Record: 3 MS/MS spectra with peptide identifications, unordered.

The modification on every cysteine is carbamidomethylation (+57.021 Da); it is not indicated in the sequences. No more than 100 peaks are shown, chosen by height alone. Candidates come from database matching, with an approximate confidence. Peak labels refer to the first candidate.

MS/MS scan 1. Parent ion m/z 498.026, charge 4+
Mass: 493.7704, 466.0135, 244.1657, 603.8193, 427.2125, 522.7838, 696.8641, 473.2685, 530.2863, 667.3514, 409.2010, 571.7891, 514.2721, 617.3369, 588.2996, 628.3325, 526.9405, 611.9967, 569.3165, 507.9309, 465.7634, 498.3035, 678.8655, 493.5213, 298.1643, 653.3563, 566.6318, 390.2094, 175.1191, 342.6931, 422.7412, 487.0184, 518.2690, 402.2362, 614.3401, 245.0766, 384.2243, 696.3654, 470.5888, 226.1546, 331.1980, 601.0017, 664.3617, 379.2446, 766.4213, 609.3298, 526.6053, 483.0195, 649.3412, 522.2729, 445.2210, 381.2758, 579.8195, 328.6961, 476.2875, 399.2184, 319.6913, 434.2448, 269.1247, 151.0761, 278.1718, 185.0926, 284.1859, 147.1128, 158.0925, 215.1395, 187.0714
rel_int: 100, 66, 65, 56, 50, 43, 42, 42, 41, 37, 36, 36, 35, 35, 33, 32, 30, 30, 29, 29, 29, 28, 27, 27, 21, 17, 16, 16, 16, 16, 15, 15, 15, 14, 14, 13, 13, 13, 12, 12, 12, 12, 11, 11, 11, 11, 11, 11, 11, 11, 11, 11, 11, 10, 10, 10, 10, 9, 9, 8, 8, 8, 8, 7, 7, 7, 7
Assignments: 215.1395 (b2), 331.1980 (y3), 434.2448 (y8^2), 493.5213 (p-H2O^4), 493.7704 (p-NH3^4), 530.2863 (b5), 603.8193 (b11-NH3^2), 649.3412 (b6-H2O), 653.3563 (b12-NH3^2), 667.3514 (b6), 766.4213 (b7)
Proposed peptides:
#1 LTIDSHVKVETVHAQVNV: fairly high
Modifications: none

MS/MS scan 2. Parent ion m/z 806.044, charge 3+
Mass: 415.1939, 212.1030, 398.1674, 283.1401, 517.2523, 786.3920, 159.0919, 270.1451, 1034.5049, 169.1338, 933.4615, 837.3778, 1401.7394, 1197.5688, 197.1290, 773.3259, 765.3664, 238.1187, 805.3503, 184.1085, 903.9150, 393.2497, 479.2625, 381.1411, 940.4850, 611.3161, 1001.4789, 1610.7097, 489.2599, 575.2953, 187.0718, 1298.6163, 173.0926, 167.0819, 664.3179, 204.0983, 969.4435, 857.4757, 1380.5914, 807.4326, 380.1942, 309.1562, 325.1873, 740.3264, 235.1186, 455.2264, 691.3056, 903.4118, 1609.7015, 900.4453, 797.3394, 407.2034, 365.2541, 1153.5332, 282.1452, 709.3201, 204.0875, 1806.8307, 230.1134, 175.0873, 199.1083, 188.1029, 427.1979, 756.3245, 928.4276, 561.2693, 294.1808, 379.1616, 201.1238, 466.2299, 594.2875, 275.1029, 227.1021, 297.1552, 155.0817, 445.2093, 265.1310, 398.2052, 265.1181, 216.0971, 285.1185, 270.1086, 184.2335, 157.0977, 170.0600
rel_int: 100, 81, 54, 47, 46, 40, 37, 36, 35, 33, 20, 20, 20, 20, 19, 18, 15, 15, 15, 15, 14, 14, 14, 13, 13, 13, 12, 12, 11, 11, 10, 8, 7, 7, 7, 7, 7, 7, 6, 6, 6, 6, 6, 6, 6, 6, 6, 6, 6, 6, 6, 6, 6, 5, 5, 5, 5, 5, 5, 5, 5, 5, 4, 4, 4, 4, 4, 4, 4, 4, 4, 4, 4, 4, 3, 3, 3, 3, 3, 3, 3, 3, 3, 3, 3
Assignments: 155.0817 (b2), 187.0718 (y2-NH3), 204.0983 (y2), 270.1086 (b3), 282.1452 (internal-PPS), 283.1401 (internal-PNA), 294.1808 (internal-PVP), 309.1562 (internal-NPP), 325.1873 (internal-QPV), 393.2497 (internal-PVPV), 398.1674 (y4-NH3), 398.2052 (internal-PDGK), 415.1939 (y4), 445.2093 (internal-PPSY), 455.2264 (b5), 479.2625 (internal-PVPNA), 594.2875 (y6-NH3), 611.3161 (y6), 709.3201 (internal-PPSYYT), 740.3264 (internal-PSYYTQ), 773.3259 (b8), 903.4118 (b17^2), 1001.4789 (b19^2), 1153.5332 (b12-CH4SO), 1380.5914 (b13), 1609.7015 (b15)
Proposed peptides:
#1 GPDGKGM(ox)NPPSYYTQPVPVPNAN: fairly high
Modifications: oxidation on M7

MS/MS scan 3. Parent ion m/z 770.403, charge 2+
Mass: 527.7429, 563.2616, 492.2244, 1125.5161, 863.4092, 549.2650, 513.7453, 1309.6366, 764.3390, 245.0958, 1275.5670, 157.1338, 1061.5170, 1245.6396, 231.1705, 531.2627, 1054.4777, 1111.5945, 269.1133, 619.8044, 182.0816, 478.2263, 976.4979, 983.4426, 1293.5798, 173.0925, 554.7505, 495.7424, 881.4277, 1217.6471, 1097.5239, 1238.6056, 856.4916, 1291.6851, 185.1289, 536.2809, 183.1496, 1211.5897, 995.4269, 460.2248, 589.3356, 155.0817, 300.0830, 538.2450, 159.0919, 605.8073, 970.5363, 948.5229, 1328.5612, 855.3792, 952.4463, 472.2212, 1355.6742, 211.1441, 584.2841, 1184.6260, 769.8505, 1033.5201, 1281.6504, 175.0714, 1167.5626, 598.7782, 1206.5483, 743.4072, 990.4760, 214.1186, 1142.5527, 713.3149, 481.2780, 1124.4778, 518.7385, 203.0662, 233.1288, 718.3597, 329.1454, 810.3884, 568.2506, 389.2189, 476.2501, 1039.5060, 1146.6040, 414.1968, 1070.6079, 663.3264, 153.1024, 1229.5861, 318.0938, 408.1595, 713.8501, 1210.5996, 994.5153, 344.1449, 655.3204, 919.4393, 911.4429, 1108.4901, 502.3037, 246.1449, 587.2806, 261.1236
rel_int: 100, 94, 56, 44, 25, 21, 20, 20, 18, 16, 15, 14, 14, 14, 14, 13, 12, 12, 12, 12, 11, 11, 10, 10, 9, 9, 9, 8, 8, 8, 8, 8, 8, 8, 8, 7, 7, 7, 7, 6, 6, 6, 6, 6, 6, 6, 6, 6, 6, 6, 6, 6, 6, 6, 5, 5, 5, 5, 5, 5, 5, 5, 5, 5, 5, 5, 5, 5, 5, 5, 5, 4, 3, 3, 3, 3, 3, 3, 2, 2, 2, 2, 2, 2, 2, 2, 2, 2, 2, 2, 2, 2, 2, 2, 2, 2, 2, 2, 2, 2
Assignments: 157.1338 (a2), 185.1289 (b2), 231.1705 (y2), 584.2841 (b10^2), 619.8044 (b11^2), 655.3204 (b12^2), 911.4429 (b7), 948.5229 (y9), 1039.5060 (b9), 1111.5945 (y10), 1167.5626 (b10), 1210.5996 (a11), 1238.6056 (b11), 1245.6396 (b12-CH4SO), 1281.6504 (a12), 1291.6851 (y12-CH4SO), 1309.6366 (b12), 1355.6742 (y12)
Proposed peptides:
#1 LAPM(ox)YYRGAQAAIV: fairly high
Modifications: oxidation on M4

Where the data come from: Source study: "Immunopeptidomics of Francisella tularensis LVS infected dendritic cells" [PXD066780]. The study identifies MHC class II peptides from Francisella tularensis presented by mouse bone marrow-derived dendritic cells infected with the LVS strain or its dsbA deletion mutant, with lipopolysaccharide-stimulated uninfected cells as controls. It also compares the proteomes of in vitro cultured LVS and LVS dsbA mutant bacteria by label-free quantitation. The peptides were measured without protease digestion. The experiment used Q Exactive as its mass spectrometer.